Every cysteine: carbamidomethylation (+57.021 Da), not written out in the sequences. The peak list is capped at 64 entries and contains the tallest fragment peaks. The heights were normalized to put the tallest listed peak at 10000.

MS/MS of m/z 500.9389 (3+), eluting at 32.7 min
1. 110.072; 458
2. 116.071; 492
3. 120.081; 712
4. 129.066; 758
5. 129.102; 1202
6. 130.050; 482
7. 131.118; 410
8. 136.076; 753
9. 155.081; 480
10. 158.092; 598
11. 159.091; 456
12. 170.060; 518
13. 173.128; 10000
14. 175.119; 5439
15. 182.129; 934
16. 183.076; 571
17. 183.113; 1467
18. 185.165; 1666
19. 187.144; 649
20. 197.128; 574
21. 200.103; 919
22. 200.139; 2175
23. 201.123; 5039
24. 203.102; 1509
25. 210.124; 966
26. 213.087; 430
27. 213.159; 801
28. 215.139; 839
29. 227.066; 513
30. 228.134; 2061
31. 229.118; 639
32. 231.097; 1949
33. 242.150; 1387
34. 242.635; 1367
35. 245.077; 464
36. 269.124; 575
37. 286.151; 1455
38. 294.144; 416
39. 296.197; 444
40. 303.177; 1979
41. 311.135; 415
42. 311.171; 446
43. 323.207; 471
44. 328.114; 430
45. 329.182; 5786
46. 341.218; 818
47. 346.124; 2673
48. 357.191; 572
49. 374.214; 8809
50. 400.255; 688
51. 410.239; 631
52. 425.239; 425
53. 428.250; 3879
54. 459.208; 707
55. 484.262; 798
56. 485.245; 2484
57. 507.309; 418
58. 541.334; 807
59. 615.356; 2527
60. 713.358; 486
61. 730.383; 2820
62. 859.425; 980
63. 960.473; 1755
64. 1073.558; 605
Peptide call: SLQVITEDLQAQR (0.99)
Modified residues: none
Chemical formula: C63H109N19O23
Calculated mass: 1499.7944 Da
Error: +0.3 ppm
Explained intensity: 86%
Cleavages seen: 10 of 12
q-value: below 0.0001
From protein: Serine--tRNA ligase (serS, B6ENN5)
Position in protein: 39-51
Species: Aliivibrio salmonicida
Residues the ladder does not order: S1-L2, L9-Q10
Matched peaks:
158.092 y1-NH3
173.128 a2
175.119 y1
183.113 b2-H2O
185.165 int VI-CO
187.144 int IT-CO
197.128 int IT-H2O
200.103 int QA
200.139 int QV-CO
201.123 b2
203.102 int TE-CO
213.087 int TE-H2O
213.159 int VI
215.139 int IT
227.066 int ED-H2O
228.134 int QV
229.118 int DL
231.097 int TE
242.150 int LQ
245.077 int ED
286.151 y2-NH3
303.177 y2
311.171 b3-H2O
328.114 int TED-H2O
329.182 b3
341.218 int LQV
346.124 int TED
357.191 y3-NH3
374.214 y3
400.255 a4
410.239 b4-H2O
428.250 b4
459.208 int ITED
484.262 y4-H2O
485.245 y4-NH3
541.334 b5
615.356 y5
713.358 y6-NH3
730.383 y6
859.425 y7
960.473 y8
1073.558 y9

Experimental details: The sample comes from Aliivibrio salmonicida LFI1238. Experimental condition: strain: LFI1238; medium: minimal medium with 1% beta-chitin as sole carbon source; time: mid-exponential phase. enzyme=trypsin. The spectra come from Q Exactive, and fragmentation was by HCD.